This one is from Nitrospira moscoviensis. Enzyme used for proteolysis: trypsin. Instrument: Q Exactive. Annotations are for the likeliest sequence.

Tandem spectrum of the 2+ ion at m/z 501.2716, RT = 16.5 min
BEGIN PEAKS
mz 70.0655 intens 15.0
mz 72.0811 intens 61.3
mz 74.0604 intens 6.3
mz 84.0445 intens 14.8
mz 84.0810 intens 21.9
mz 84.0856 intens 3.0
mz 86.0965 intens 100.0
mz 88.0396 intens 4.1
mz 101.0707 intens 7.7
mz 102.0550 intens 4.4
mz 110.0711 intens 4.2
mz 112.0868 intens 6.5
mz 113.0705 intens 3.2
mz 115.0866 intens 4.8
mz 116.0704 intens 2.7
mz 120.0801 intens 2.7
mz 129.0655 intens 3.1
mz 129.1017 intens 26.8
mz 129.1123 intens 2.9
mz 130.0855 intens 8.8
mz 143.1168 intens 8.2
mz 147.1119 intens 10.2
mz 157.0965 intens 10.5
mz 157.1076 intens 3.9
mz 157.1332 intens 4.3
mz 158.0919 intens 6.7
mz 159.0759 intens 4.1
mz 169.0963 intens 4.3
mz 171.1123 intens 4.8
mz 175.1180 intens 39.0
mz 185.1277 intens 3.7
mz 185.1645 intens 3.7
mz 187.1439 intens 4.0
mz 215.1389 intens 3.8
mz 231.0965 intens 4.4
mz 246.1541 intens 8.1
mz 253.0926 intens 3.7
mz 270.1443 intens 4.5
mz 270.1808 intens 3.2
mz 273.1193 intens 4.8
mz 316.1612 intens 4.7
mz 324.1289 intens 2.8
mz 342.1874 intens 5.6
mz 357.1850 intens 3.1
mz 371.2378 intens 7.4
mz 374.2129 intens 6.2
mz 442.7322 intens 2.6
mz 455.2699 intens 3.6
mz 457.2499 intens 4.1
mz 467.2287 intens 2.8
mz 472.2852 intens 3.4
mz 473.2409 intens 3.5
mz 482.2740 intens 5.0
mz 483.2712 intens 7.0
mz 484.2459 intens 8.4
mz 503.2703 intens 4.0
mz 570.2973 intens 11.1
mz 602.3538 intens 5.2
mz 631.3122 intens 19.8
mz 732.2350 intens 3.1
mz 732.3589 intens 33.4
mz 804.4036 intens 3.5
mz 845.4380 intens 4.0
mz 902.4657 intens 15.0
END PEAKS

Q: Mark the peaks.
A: {"y1+ +R": 175.1180, "y2+ +A": 246.1541, "y3+ +Q": 374.2129, "y5+ +EQ": 631.3122, "y5++": 316.1612, "y6+ +T": 732.3589, "y7+ +L": 845.4380, "y8+ +G": 902.4657, "b2+ +VG": 157.0965, "b3+ +L": 270.1808, "y1-H2O+": 157.1076, "y1-NH3+": 158.0919, "y3-NH3+": 357.1850, "y8-H2O++": 442.7322, "a2+": 129.1017, "int GL-CO": 143.1168, "int GL": 171.1123, "int LT-CO": 187.1439, "int LT": 215.1389, "int TE": 231.0965, "imm. V": 72.0811, "imm. T": 74.0604, "imm. E-H2O": 84.0445, "imm. L/I": 86.0965, "imm. Q": 101.0707, "imm. E": 102.0550, "imm. R-NH3": 112.0868, "imm. R": 129.1123}

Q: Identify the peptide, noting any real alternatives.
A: VGLTEQQAR
Match confidence: 99%

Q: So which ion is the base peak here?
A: mz=86.0965; ion=imm. L/I; description=the immonium ion of leucine or isoleucine

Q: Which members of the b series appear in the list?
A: b2 and b3.